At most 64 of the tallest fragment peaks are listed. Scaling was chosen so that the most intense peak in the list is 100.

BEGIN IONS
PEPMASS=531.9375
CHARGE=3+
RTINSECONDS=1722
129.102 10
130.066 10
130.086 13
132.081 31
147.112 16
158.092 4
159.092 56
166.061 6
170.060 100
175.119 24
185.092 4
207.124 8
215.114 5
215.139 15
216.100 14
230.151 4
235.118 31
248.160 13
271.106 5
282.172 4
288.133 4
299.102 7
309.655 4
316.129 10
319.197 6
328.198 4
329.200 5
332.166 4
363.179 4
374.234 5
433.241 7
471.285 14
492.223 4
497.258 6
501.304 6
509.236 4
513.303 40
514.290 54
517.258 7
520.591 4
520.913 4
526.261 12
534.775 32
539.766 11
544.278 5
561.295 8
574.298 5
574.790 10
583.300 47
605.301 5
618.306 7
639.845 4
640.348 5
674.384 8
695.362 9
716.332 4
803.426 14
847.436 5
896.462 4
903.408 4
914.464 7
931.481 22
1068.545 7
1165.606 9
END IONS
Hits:
- WEIPHQEIQNATK | very strong, 99%
Mods: none
Elemental formula: C71H108N20O22
Monoisotopic mass: 1592.7947 Da
Bond coverage: 11 of 12
Observed mass: 1592.791 Da
Interpreted peaks:
159.092	imm(W)
583.300	y10++
534.775	y9++
235.118	PH internal
931.481	y8
147.112	y1
803.426	y7
248.160	y2
130.086	y1-NH3
526.261	b4
316.129	b2
574.790	y10-NH3++
129.102	y1-H2O
695.362	y12-H2O++
1165.606	y10
207.124	PH-CO internal
674.384	y6
561.295	y5
1068.545	y9
433.241	y4
517.258	b8++
914.464	y8-NH3
319.197	y3
544.278	y5-NH3
605.301	PHQEI internal
574.298	y10-H2O++
640.348	y11++ isotope
903.408	b7-NH3
332.166	b5++
639.845	y11++
230.151	y2-H2O
363.179	PHQ internal
492.223	PHQE internal
288.133	a2

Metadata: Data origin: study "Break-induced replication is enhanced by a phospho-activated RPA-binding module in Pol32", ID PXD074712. The study's record names Escherichia coli and Saccharomyces cerevisiae. Recorded for this sample: material: recombinant Trx-Pol32 RBM (aa 248-264) fusion protein expressed in E. coli; treatment: in vitro kinase reaction with TAP-tagged Cdc7. The proteins had been digested by trypsin. Mass spectrometer: Orbitrap Exploris 480. Fragmentation method: HCD.